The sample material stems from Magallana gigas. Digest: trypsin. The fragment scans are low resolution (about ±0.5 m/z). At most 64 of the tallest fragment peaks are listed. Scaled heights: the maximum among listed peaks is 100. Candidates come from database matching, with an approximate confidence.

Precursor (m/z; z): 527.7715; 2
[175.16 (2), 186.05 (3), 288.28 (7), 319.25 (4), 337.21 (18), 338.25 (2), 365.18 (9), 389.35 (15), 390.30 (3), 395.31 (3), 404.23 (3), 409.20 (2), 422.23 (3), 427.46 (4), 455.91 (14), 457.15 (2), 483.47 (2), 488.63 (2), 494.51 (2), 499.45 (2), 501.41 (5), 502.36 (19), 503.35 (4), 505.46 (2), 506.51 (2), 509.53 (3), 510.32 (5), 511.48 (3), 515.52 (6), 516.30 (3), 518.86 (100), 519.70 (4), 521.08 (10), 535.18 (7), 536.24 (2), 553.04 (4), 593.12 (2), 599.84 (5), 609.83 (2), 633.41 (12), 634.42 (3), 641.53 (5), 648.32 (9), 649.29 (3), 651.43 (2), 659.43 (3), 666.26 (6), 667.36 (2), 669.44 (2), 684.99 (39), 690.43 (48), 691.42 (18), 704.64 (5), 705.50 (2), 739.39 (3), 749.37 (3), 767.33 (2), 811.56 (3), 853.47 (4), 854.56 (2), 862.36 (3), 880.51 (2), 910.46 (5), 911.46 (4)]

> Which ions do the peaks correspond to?
* 175.16 = y1 +R
* 288.28 = y2 +I
* 389.35 = y3 +T
* 502.36 = y4 +L
* 633.41 = y5 +M
* 690.43 = y6 +G
* 853.47 = y7 +Y
* 910.46 = y8 +G
* 455.91 = y8^2+
* 365.18 = b4
* 422.23 = b5 +G
* 666.26 = b7 +ML
* 767.33 = b8 +T
* 880.51 = b9 +I
* 404.23 = b5-H2O
* 535.18 = b6-H2O
* 648.32 = b7-H2O
* 749.37 = b8-H2O
* 862.36 = b9-H2O
* 337.21 = a4
* 739.39 = a8
* 518.86 = parent-H2O^2+
* 390.30 = y3 13C
* 503.35 = y4 13C
* 536.24 = b6-H2O 13C
* 634.42 = y5 13C
* 649.29 = b7-H2O 13C
* 667.36 = b7 13C
* 691.42 = y6 13C
* 854.56 = y7 13C
* 911.46 = y8 13C

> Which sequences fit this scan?
GSGYGMLTIR
Chance of being right: 99%

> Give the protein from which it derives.
2-oxoisovalerate dehydrogenase subunit alpha (A0A8W8HNG8), residues 275 to 284 (other genes whose proteins hold it: 2).

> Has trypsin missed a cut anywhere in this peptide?
Zero.

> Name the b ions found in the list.
b4, b5, b7, b8 and b9.

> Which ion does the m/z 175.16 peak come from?
You are looking at y1 at m/z 175.16, which corresponds to the last residue (R), charge 1+.